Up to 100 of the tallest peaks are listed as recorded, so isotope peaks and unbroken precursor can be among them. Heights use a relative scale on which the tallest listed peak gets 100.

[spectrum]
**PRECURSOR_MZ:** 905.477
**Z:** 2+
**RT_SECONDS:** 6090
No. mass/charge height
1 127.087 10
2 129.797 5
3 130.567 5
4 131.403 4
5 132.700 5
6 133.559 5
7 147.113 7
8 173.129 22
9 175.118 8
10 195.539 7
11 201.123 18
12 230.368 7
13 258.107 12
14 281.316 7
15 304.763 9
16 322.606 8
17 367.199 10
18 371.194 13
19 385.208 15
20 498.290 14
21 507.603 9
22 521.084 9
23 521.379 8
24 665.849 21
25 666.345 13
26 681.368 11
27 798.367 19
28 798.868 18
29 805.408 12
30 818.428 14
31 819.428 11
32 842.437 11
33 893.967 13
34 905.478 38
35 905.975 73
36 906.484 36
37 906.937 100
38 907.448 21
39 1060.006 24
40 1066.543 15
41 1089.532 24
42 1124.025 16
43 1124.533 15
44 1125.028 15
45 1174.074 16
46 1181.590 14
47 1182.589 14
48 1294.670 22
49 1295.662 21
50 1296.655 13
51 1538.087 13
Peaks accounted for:
147.113  y1 +K
681.368  y5
818.428  y6 +H
1066.543  y8 +TF
201.123  b2 +SI
385.208  b4-H2O
498.290  b5-H2O
173.129  a2
905.478  prec(2+)
819.428  y6 isotope
905.975  prec(2+) isotope
906.484  prec(2+) 2nd isotope
First choice: SITTIIDTFHQYSRK [confident, 99%]
Modified residues: none; Formula: C81H128N22O25; Calculated mass: 1808.9421 Da; Share of listed intensity explained: 32%; Bond coverage: 5 of 14

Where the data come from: The biological source of the sample is Mus musculus. Sample conditions: material: retina; genotype: Pde6b rd10 homozygous; health: retinitis pigmentosa model; time: postnatal day 38; setting: dark rearing to postnatal day 28, then cyclic light rearing for 9 days; sex: female. Proteins were digested with trypsin. Instrument: Q Exactive (fragmentation by HCD).